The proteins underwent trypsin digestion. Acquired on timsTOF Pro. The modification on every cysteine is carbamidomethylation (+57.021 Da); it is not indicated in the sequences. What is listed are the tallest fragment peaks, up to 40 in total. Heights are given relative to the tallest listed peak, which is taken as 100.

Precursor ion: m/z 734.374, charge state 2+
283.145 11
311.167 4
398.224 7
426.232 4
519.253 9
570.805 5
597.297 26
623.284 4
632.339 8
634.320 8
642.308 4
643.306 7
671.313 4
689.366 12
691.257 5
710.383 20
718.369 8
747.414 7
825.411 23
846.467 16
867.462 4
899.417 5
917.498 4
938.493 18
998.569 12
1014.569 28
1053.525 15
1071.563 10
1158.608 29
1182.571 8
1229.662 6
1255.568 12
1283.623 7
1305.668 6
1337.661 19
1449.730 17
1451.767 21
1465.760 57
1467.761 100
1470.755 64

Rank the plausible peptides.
{"AITEDLDLYATSR": "confident"}

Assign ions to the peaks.
y5 597.297
y11++ 642.308
y6 710.383
y7 825.411
y8 938.493
y9 1053.525
y10 1182.571
y11 1283.623

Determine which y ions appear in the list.
y5, y6, y7, y8, y9, y10 and y11.